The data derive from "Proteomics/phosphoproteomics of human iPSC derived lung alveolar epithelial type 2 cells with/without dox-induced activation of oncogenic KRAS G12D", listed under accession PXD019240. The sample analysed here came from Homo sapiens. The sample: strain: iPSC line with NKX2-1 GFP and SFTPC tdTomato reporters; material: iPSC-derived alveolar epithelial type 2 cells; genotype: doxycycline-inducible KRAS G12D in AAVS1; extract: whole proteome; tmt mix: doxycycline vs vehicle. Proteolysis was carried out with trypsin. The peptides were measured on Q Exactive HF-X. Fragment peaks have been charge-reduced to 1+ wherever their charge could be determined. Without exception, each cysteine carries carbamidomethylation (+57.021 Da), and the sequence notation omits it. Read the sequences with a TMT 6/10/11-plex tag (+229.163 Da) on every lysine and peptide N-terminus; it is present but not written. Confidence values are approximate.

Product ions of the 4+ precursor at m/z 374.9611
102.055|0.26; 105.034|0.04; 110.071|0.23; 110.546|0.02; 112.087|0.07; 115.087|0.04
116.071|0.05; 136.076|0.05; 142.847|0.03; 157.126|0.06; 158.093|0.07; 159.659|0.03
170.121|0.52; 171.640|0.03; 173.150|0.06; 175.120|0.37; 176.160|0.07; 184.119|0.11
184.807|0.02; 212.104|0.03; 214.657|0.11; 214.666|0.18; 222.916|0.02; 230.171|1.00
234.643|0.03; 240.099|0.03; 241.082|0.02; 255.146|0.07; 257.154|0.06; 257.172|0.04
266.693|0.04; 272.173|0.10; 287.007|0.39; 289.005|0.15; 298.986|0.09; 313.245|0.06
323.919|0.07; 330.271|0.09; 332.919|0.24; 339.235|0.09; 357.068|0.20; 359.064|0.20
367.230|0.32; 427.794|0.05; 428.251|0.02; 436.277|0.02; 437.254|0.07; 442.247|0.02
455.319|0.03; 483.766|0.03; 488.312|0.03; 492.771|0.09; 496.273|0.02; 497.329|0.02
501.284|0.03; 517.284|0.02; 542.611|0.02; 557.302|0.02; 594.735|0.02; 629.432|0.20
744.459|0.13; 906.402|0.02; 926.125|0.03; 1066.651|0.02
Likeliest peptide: HEQEDKPR
Probability correct: 99%
Modifications: only the fixed ones; Elemental formula: C58[13C]8H107N17[15N]2O20; Mass error: +0.3 ppm; Backbone bonds with an ion: 7 of 7; Protein: Nuclear speckle splicing regulatory protein 1 (NSRP1, Q9H0G5); Position in protein: 359-366; Taxon: Homo sapiens
Ions assigned:
102.055 → imm E
110.071 → imm H
112.087 → imm R-NH3
158.093 → y1-NH3
175.120 → y1
184.119 → b1²⁺
230.171 → cleaved tag
255.146 → y2-NH3
272.173 → y2
339.235 → a1
367.230 → b1
428.251 → y5-H2O²⁺
437.254 → y5²⁺
492.771 → y6-NH3²⁺
496.273 → b2
501.284 → y6²⁺
629.432 → y3
744.459 → y4